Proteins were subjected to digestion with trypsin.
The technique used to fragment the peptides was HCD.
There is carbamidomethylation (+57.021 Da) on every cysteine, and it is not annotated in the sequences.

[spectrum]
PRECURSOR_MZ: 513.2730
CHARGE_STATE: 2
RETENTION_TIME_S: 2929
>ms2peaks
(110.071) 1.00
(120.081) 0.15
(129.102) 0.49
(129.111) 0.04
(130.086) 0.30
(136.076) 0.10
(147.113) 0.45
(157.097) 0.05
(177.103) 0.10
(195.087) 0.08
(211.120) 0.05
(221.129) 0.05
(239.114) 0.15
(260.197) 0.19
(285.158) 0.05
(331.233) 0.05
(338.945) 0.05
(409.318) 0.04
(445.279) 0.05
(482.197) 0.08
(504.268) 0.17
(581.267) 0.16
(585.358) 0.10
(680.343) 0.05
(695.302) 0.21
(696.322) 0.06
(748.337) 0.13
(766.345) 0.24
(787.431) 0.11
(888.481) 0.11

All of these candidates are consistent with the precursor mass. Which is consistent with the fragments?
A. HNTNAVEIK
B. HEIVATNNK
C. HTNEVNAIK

C fits best. b and y ions matched to peaks: 4 for A, 2 for B and 11 for C.

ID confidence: high, 99%
Assignments: y1 = 147.113, y2 = 260.197, y3 = 331.233, y4 = 445.279, y7 = 787.431, y8 = 888.481, b2 = 239.114, b4 = 482.197, b5 = 581.267, b6 = 695.302, b7 = 766.345, y1-18 = 129.102, y1-17 = 130.086, b7-18 = 748.337, a2 = 211.120, precursor-18(2+) = 504.268, imm. H = 110.071